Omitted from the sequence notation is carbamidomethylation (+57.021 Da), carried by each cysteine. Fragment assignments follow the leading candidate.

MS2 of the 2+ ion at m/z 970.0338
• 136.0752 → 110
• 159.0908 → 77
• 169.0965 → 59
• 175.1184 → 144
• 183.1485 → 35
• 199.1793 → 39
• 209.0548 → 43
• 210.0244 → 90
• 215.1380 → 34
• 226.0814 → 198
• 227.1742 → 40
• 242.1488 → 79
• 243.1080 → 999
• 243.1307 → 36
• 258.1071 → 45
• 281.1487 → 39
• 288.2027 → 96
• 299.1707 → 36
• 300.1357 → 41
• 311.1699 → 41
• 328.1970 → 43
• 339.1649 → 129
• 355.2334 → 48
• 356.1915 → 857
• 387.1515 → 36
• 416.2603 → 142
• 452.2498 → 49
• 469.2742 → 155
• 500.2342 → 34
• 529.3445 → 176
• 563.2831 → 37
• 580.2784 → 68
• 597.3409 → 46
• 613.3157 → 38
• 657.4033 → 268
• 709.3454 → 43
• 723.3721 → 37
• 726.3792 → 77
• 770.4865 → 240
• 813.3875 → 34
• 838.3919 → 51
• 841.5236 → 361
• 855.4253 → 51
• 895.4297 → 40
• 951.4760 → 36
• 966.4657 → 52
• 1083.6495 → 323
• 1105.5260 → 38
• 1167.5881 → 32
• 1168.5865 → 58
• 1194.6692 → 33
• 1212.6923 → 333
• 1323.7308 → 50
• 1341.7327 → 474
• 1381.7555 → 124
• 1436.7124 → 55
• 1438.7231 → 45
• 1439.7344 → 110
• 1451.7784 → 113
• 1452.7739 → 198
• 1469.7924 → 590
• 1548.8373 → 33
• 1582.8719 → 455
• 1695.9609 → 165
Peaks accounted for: y1 (175.1184), internal LL-CO (199.1793), b2-NH3 (226.0814), internal LL (227.1742), internal QL (242.1488), b2 (243.1080), internal QE (258.1071), y2 (288.2027), a3 (328.1970), b3-NH3 (339.1649), internal QLL (355.2334), b3 (356.1915), internal QEE (387.1515), y3 (416.2603), b4-NH3 (452.2498), b4 (469.2742), internal LQEE (500.2342), y4 (529.3445), y5 (657.4033), b6-NH3 (709.3454), b6 (726.3792), y6 (770.4865), b7-NH3 (838.3919), y7 (841.5236), b7 (855.4253), b8-NH3 (951.4760), y9 (1083.6495), b10 (1168.5865), y10 (1212.6923), y11-H2O (1323.7308), y11 (1341.7327), y12-H2O (1451.7784), y12-NH3 (1452.7739), y12 (1469.7924), y13 (1582.8719), y14 (1695.9609)
Peptide call: NQLLQEELEALQLQLR via the M+1 peak (confidence 90%)
Modified residues: none; Elemental formula: C84H144N24O28; Share of listed intensity explained: 83%; Backbone bonds with an ion: 13 of 15; Order not shown by the fragments: N1-Q2, L8-E9

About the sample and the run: Organism: Homo sapiens. Recorded for this sample: material: lung tissue; clinical group: lung adenocarcinoma tumor; method: nanoLC-MS/MS, Q Exactive Plus, data-dependent, label-free. Digested with trypsin. Fragmentation: HCD.